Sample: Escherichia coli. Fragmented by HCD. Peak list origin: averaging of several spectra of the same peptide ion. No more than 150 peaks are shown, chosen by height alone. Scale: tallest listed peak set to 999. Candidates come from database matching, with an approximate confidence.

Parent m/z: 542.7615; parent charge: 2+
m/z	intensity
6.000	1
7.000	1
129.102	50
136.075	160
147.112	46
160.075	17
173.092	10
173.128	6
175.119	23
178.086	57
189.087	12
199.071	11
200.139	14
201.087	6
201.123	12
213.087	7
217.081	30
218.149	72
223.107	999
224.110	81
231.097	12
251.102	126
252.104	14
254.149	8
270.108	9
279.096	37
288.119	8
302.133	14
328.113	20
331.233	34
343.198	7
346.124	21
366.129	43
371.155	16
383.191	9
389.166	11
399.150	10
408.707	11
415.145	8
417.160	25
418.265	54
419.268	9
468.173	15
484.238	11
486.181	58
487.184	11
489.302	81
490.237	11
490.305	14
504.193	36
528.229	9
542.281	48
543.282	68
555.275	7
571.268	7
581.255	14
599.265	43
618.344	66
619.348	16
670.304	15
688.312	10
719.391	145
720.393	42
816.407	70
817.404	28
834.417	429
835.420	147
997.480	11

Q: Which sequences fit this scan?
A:
#1 SYDTEASIAK (confidence 99%)

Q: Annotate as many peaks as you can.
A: [(129.102, "y1-H2O"), (136.075, "imm Y"), (147.112, "y1"), (173.092, "internal EA-CO"), (189.087, "internal DT-CO"), (199.071, "internal DT-H2O"), (200.139, "y2-H2O"), (201.087, "internal EA"), (201.123, "y2-NH3"), (213.087, "internal TE-H2O"), (217.081, "internal DT"), (218.149, "y2"), (223.107, "a2"), (224.110, "a2 M+1"), (231.097, "internal TE"), (251.102, "b2"), (252.104, "b2 M+1"), (270.108, "internal EAS-H2O"), (279.096, "internal YD"), (288.119, "internal EAS"), (302.133, "internal TEA"), (328.113, "internal DTE-H2O"), (331.233, "y3"), (343.198, "internal ASIA"), (346.124, "internal DTE"), (366.129, "b3"), (389.166, "internal TEAS"), (408.707, "y8-H2O^2"), (417.160, "internal DTEA"), (418.265, "y4"), (419.268, "y4 M+1"), (489.302, "y5"), (490.237, "y9-H2O^2"), (490.305, "y5 M+1"), (618.344, "y6"), (619.348, "y6 M+1"), (719.391, "y7"), (720.393, "y7 M+1"), (816.407, "y8-H2O"), (817.404, "y8-H2O M+1"), (834.417, "y8"), (835.420, "y8 M+1"), (997.480, "y9")]